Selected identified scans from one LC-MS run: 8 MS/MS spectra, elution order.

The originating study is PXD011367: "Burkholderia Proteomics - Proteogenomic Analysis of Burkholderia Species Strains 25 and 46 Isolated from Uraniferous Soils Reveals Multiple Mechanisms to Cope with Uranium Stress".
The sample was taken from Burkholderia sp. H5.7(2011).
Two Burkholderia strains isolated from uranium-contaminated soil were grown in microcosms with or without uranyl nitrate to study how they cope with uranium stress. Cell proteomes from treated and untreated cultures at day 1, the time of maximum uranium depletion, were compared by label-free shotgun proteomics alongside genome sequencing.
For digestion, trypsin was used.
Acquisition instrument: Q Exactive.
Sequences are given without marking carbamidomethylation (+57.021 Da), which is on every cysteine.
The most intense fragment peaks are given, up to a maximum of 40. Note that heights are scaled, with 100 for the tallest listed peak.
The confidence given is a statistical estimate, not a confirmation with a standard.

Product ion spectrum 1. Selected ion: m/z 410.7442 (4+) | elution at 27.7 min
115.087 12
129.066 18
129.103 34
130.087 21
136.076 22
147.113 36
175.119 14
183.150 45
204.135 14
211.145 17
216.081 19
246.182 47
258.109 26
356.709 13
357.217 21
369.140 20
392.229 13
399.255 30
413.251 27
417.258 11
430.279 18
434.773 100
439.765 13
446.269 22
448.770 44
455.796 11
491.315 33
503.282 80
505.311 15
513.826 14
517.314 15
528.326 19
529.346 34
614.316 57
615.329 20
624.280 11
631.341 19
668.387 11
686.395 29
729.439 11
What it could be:
  SRVGKSPIALQGAEVK - 0.99
Fragment ions:
* 503.282 = y5
* 614.316 = y6-NH3
* 246.182 = y2
* 183.150 = internal-PI-CO
* 448.770 = b9++
* 147.113 = y1
* 129.103 = y1-H2O
* 413.251 = b8++
* 258.109 = internal-GAE
* 130.087 = y1-NH3
* 357.217 = y3-H2O
* 631.341 = y6
* 528.326 = b5
* 129.066 = internal-GA
* 211.145 = internal-PI
* 505.311 = b10++
* 439.765 = b9-H2O++
* 356.709 = b7++

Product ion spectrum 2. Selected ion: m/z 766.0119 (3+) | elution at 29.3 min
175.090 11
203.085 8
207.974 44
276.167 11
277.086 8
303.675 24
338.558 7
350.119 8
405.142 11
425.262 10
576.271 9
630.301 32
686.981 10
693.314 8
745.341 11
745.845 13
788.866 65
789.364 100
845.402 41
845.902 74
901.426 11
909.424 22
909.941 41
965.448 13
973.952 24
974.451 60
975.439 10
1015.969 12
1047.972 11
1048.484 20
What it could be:
  AMM(ox)EQLSTEPVTDRDGNETR - 0.85
  AM(ox)MEQLSTEPVTDRDGNETR - 0.05
The doubt is over which residue is modified.
Fragment ions, assuming the first:
* 789.364 = y14++ M+1
* 845.902 = y15++ M+1
* 788.866 = y14++
* 845.402 = y15++
* 630.301 = y11++
* 973.952 = y17++
* 909.424 = y16++
* 965.448 = y17-NH3++
* 745.845 = y13++ M+1
* 745.341 = y13++
* 405.142 = internal-M(ox)EQ
* 175.090 = a2
* 276.167 = y2
* 576.271 = y5
* 350.119 = b3
* 203.085 = b2

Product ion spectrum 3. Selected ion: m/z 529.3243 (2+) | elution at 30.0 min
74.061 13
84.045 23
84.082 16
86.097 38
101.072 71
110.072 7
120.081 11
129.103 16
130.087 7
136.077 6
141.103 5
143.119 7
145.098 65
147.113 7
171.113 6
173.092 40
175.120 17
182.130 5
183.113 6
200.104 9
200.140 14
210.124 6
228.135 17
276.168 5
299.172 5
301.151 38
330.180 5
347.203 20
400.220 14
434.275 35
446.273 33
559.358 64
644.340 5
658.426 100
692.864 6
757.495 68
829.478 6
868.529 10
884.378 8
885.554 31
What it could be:
  TAQVVLVATR - 0.99
Fragment ions:
* 658.426 = y6
* 101.072 = immonium Q
* 757.495 = y7
* 145.098 = a2
* 559.358 = y5
* 173.092 = b2
* 86.097 = immonium L/I
* 301.151 = b3
* 434.275 = y8-H2O++
* 446.273 = y4
* 885.554 = y8
* 84.045 = immonium Q-NH3
* 347.203 = y3
* 175.120 = y1
* 228.135 = internal-QV
* 400.220 = b4
* 200.140 = internal-QV-CO
* 74.061 = a1
* 868.529 = y8-NH3
* 200.104 = internal-AQ
* 143.119 = internal-VA-CO
* 171.113 = internal-VA
* 276.168 = y2
* 299.172 = internal-AQV
* 330.180 = y3-NH3

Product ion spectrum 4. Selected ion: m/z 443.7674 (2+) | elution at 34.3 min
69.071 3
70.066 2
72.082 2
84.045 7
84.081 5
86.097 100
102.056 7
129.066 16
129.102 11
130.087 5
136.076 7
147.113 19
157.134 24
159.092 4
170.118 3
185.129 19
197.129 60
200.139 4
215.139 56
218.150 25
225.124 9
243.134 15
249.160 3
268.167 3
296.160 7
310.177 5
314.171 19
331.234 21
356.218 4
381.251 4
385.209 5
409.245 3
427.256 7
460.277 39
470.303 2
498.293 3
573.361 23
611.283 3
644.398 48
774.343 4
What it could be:
  EIALELAK - 0.99
Fragment ions:
* 86.097 = immonium L/I
* 215.139 = a2
* 644.398 = y6
* 460.277 = y4
* 218.150 = y2
* 157.134 = internal-IA-CO
* 573.361 = y5
* 331.234 = y3
* 314.171 = b3
* 147.113 = y1
* 185.129 = internal-IA
* 243.134 = b2
* 129.102 = y1-H2O
* 225.124 = b2-H2O
* 427.256 = b4
* 296.160 = b3-H2O
* 102.056 = a1
* 84.045 = immonium E-H2O
* 130.087 = y1-NH3
* 84.081 = immonium K-NH3
* 200.139 = y2-H2O
* 356.218 = internal-LEL
* 409.245 = b4-H2O

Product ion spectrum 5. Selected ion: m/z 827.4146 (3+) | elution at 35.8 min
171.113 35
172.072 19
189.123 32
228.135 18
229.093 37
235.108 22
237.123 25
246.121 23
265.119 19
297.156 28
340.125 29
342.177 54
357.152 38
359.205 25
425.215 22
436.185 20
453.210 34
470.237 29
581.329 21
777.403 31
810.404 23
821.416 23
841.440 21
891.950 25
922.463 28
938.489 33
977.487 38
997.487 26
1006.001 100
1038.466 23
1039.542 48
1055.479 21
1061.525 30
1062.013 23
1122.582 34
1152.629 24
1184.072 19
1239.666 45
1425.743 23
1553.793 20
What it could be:
  IGGNQGGNTQGAWSLTKNDKTYAV - 0.99
Fragment ions:
* 1006.001 = y19++
* 342.177 = b4
* 1039.542 = y9
* 1239.666 = y11
* 977.487 = y18++
* 357.152 = internal-GGNQ
* 229.093 = internal-GGN
* 171.113 = b2
* 453.210 = b5-NH3
* 938.489 = y8
* 189.123 = y2
* 777.403 = y14++
* 1061.525 = y20-NH3++
* 470.237 = b5
* 997.487 = y19-NH3++
* 891.950 = y16++
* 237.123 = internal-TY-CO
* 1152.629 = y10
* 1425.743 = y12
* 810.404 = y7
* 821.416 = precursor-H2O+++
* 1038.466 = b12-NH3
* 235.108 = internal-YA
* 581.329 = y5
* 1055.479 = b12
* 841.440 = y15++
* 1553.793 = y14
* 1184.072 = y23++
* 265.119 = internal-TY
* 172.072 = internal-GN
* 228.135 = b3

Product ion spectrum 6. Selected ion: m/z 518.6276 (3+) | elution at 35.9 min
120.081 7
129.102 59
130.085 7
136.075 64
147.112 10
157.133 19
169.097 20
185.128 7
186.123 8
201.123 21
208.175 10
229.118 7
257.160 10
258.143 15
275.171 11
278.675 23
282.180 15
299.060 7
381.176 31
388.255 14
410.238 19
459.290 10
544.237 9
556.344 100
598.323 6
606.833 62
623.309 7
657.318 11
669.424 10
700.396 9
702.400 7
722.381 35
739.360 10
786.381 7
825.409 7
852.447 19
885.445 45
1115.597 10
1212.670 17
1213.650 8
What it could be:
  VGGKPPADYLPALQK - 0.99
Fragment ions:
* 556.344 = y5
* 136.075 = immonium Y
* 606.833 = y11++
* 129.102 = a2
* 885.445 = b9
* 722.381 = b8
* 381.176 = internal-PPAD
* 278.675 = y5++
* 169.097 = internal-PA
* 157.133 = internal-AL-CO
* 410.238 = internal-PALQ
* 1212.670 = y11
* 258.143 = y2-NH3
* 282.180 = internal-LPA
* 388.255 = y3
* 275.171 = y2
* 657.318 = internal-PPADYL
* 1115.597 = y10
* 669.424 = y6
* 257.160 = y2-H2O
* 147.112 = y1
* 459.290 = y4
* 544.237 = internal-PPADY
* 186.123 = a3
* 185.128 = internal-AL
* 130.085 = y1-NH3
* 598.323 = y11-NH3++

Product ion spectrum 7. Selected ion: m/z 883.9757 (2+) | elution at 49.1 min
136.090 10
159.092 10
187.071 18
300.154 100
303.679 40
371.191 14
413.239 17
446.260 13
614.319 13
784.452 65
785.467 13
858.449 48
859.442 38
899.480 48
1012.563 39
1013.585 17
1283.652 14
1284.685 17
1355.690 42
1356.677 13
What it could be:
  DALLAGDVIDGPAIVAEK - 0.90
Fragment ions:
* 300.154 = b3
* 784.452 = y8
* 899.480 = y9
* 1012.563 = y10
* 187.071 = b2
* 413.239 = b4
* 446.260 = y4

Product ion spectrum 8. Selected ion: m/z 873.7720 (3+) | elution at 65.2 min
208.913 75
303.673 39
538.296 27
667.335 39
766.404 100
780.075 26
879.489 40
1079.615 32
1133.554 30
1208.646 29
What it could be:
  QMPERADIAGDINESLIVELYSR - 0.90
Fragment ions:
* 766.404 = y6
* 879.489 = y7
* 667.335 = y5
* 1208.646 = y10
* 538.296 = y4